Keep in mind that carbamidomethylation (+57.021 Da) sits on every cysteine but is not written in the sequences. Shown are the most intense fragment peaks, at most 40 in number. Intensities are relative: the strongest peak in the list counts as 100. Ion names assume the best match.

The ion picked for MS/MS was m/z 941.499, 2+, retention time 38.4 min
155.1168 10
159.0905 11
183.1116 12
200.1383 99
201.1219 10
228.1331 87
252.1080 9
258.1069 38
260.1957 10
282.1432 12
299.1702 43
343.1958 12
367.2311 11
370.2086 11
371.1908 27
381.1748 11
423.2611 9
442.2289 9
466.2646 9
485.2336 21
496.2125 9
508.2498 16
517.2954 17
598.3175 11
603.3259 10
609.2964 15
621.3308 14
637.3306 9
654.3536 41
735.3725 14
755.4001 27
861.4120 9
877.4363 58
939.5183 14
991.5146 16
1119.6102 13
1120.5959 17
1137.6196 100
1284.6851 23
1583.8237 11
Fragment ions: 260.1957 y2 +IK, 517.2954 y4 +NE[+14.0157], 654.3536 y5 +H, 755.4001 y6 +T, 939.5183 y8 +AL, 1137.6196 y10 +PT, 1284.6851 y11 +F, 1583.8237 y14 +ADL, 228.1331 b2 +NI, 299.1702 b3 +A, 370.2086 b4 +A, 485.2336 b5 +D, 598.3175 b6 +L, 637.3306 y5-NH3, 1119.6102 y10-H2O, 1120.5959 y10-NH3, 282.1432 b3-NH3, 200.1383 a2, 252.1080 internal HN, 258.1069 internal NE[+14.0157], 371.1908 internal NE[+14.0157]I, 496.2125 internal THNE[+14.0157], 508.2498 internal HNE[+14.0157]I, 621.3308 internal PTALTH
Rank 1: NIAADLFPTALTHNE[+14.0157]IK - probable
Chemical formula: C85H136N22O26 | Explained intensity: 75% | Backbone bonds with an ion: 11 of 16 | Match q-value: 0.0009 | From protein: GAF domain-containing protein (Fjoh_4927, A5FA41) | Observed mass: 1880.983 Da | Residues whose order the peaks leave open: N1-I2, P8-T9, A10-L11, N14-E15, I16-K17

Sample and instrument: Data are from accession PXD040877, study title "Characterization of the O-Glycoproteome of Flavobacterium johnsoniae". Source species: Flavobacterium johnsoniae UW101. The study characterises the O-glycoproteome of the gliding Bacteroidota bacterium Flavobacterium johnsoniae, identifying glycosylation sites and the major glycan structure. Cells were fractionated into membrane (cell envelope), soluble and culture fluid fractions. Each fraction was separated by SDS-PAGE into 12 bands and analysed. Recorded for this sample: strain: UW101; material: soluble fraction; extract: SDS-PAGE gel bands, trypsin digest. The proteins were cleaved with trypsin. Mass spectrometer used: Orbitrap Fusion Lumos.